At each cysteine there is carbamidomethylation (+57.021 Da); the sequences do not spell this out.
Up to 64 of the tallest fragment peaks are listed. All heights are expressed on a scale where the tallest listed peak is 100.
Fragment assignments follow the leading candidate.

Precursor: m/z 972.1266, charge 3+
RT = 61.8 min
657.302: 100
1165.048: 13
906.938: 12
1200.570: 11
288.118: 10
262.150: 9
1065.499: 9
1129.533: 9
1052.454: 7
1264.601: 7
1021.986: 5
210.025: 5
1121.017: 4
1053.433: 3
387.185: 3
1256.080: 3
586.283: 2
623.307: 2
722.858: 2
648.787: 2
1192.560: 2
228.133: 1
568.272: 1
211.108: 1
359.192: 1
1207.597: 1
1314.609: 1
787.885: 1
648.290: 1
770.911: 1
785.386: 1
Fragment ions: 228.133 int VQ, 288.118 b3+, 359.192 a4+, 387.185 b4+, 568.272 b6-H2O+, 586.283 b6+, 623.307 y12++, 722.858 y15++, 785.386 b8+, 906.938 y19++, 1021.986 y21++, 1065.499 y22++, 1121.017 y23-NH3++, 1129.533 y23++, 1165.048 y24++, 1200.570 y25++, 1256.080 y26-NH3++, 1264.601 y26++
Assignment: SAEVQAAQSTEPAAEAGAPEGEGHRGGPPR
P(correct): 90%
Mods: none | Molecular formula: C119H188N40O46 | Calculated mass: 2913.3601 Da | Error: -0.7 ppm | Matched intensity: 42% | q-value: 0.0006 | Protein match: Zinc finger protein 696 (ZNF696, Q9H7X3) | Protein's organism: Homo sapiens | Observed mass: 2913.358 Da | Residues whose order the peaks leave open: S1-E3, T10-E11, P12-E15, A16-A18, P19-R30

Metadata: The study's record names Homo sapiens and Mus musculus. For digestion, trypsin was used. The instrument used was Q Exactive.